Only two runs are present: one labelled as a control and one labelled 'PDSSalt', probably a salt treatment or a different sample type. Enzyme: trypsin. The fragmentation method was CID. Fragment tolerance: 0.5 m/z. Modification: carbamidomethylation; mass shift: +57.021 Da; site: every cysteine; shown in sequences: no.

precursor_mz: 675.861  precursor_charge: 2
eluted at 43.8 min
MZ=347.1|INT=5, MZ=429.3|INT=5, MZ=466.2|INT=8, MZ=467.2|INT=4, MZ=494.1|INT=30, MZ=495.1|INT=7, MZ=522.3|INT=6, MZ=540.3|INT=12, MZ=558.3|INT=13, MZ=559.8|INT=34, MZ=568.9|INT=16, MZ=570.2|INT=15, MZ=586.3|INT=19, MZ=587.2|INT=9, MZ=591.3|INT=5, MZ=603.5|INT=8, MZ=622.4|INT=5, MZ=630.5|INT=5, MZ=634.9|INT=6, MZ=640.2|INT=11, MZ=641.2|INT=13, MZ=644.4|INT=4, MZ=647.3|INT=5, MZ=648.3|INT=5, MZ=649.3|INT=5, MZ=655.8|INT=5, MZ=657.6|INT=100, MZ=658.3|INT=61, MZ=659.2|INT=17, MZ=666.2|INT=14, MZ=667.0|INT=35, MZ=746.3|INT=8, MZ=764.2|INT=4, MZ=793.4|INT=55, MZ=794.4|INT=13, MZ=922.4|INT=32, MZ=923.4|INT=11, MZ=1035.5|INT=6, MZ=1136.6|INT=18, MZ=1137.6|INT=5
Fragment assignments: 793.4 [y7]; 922.4 [y8]; 1035.5 [y9]; 1136.6 [y10]; 568.9 [y10(2+)]; 429.3 [b4]; 558.3 [b5]; 559.8 [y10-H2O(2+)]; 540.3 [b5-H2O]; 667.0 [prec-H2O(2+)]; 794.4 [y7 iso1]; 923.4 [y8 iso1]; 1137.6 [y10 iso1]
Possible sequences:
1. LTTIEPVYDTAK	0.90
Elemental formula: C61H99N13O21 | Theoretical neutral mass: 1349.7078 Da | Bond coverage: 4 of 11 | Residues the ladder does not order: L1-T2, P6-K12